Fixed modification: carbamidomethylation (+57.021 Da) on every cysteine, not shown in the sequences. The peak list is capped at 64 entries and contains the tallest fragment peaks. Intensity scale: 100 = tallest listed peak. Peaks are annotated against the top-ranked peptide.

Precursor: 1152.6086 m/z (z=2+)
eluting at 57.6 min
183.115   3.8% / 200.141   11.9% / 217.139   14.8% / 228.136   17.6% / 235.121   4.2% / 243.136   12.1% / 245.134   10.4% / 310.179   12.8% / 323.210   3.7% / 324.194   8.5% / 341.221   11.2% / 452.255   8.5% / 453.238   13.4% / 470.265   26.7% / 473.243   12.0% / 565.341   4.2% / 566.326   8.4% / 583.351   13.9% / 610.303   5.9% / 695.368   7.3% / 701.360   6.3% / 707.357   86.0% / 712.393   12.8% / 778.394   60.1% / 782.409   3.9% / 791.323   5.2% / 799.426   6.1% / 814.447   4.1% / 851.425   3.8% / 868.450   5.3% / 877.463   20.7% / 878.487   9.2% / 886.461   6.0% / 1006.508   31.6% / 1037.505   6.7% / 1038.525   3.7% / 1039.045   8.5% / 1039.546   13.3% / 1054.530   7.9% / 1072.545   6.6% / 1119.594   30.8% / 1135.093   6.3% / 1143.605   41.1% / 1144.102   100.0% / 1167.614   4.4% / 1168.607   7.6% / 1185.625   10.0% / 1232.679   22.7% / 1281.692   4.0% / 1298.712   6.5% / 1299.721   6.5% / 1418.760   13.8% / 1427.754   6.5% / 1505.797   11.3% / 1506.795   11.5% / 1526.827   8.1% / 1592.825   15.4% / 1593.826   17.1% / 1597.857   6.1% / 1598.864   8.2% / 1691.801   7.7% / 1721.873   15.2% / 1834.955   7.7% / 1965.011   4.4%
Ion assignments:
310.179  y2 +YK
473.243  y3 +Y
610.303  y4 +H
707.357  y5 +P
778.394  y6 +A
877.463  y7 +V
1006.508  y8 +E
1119.594  y9 +L
1232.679  y10 +L
1418.760  y11 +W
1505.797  y12 +S
1592.825  y13 +S
1721.873  y14 +E
1834.955  y15 +I
1039.045  y17(2+) +LE
228.136  b2 +QV
341.221  b3 +L
470.265  b4 +E
583.351  b5 +I
712.393  b6 +E
799.426  b7 +S
886.461  b8 +S
1072.545  b9 +W
1185.625  b10 +L
1298.712  b11 +L
1427.754  b12 +E
1526.827  b13 +V
1597.857  b14 +A
323.210  b3-18
324.194  b3-17
452.255  b4-18
453.238  b4-17
565.341  b5-18
566.326  b5-17
695.368  b6-17
868.450  b8-18
1054.530  b9-18
1167.614  b10-18
1168.607  b10-17
1281.692  b11-17
200.141  a2
1143.605  precursor-18(2+)
1144.102  precursor-17(2+)
235.121  internal-PH
243.136  internal-LE
1039.546  y17(2+) M+1
1299.721  b11 M+1
1506.795  y12 M+1
1593.826  y13 M+1
1598.864  b14 M+1
Matches:
#1 QVLEIESSWLLEVAPHYYK: firm, 99%
Elemental formula: C109H162N24O31
Theoretical neutral mass: 2303.1838 Da
Species: Homo sapiens
Measured neutral mass: 2303.203 Da
Order taken from the database: Q1-V2, Y18-K19

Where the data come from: Sample species: Homo sapiens. Proteins were digested with trypsin. Spectra were acquired by HCD fragmentation.